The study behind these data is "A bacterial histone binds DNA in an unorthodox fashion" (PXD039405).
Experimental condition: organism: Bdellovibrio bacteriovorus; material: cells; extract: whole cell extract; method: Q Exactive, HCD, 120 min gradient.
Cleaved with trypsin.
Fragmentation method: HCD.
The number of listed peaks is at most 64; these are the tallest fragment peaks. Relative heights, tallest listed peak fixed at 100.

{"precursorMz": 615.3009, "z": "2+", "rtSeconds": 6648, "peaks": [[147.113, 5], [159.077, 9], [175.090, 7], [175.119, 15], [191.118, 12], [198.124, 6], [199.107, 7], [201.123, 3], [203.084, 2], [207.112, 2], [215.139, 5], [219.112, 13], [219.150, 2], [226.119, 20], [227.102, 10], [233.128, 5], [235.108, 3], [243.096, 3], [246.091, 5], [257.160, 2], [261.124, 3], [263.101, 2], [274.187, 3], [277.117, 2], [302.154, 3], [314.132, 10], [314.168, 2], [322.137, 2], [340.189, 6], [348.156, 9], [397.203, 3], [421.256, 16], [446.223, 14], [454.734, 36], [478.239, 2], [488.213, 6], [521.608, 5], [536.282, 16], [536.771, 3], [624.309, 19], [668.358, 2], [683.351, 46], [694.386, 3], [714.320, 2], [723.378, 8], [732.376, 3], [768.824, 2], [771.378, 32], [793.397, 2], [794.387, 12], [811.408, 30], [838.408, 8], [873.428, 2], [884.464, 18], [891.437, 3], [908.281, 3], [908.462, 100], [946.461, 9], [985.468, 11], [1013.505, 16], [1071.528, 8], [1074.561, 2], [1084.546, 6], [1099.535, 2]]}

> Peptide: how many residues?
A total of 10 residues.

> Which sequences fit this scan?
SAYPQFDFVR
Match probability: 0.99

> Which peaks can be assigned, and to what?
175.12	y1
274.19	y2
421.26	y3
536.28	y4
683.35	y5
811.41	y6
908.46	y7
454.73	y7 2+
1071.53	y8
159.08	b2
322.14	b3
257.16	y2-NH3
793.40	y6-H2O
794.39	y6-NH3
397.20	y6-H2O 2+
891.44	y7-NH3
446.22	y7-NH3 2+
198.12	internal-PQ-CO
207.11	internal-AY-CO
226.12	internal-PQ
233.13	internal-YP-CO
235.11	internal-AY
261.12	internal-YP
263.10	internal-FD
488.21	internal-PQFD

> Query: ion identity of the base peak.
Identity of m/z 908.462: y7 - the last 7 residues (PQFDFVR), charge 1+.